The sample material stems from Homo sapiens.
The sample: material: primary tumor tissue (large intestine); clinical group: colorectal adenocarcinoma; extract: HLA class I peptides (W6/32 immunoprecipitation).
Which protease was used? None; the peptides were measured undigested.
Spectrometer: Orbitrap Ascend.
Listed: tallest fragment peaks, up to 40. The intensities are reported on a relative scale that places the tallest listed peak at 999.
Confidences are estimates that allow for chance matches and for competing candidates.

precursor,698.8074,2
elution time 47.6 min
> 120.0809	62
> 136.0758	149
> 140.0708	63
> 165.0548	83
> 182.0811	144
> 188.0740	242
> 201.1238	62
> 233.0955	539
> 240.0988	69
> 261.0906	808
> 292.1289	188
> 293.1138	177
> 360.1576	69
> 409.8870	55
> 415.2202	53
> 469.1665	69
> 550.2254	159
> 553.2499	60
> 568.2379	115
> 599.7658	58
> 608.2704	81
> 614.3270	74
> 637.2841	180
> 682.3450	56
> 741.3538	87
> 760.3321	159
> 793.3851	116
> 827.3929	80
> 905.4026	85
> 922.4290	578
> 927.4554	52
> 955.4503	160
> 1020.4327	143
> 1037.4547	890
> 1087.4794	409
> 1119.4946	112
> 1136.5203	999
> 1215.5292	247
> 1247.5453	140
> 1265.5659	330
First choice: MEVDERPTEQY
Estimated probability: 0.99
Modifications: none
Monoisotopic mass: 1395.5976 Da
Mass error: +1.9 ppm
Explained intensity: 80%
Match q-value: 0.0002
From protein: 26S proteasome regulatory subunit 6A (PSMC3, P17980)
Residues: 175-185
Species: Homo sapiens
Order not fixed by the main ion series: P7-E9
What each peak is: 1136.5203 = y9; 1037.4547 = y8; 261.0906 = b2; 922.4290 = y7; 233.0955 = a2; 1087.4794 = b9; 1265.5659 = y10; 1215.5292 = b10; 292.1289 = y2-H2O; 637.2841 = y5; 293.1138 = y2-NH3; 760.3321 = b6; 136.0758 = imm. Y; 182.0811 = y1; 1020.4327 = y8-NH3; 1247.5453 = y10-H2O; 793.3851 = y6; 1119.4946 = y9-NH3; 905.4026 = y7-NH3; 608.2704 = b10^2; 360.1576 = b3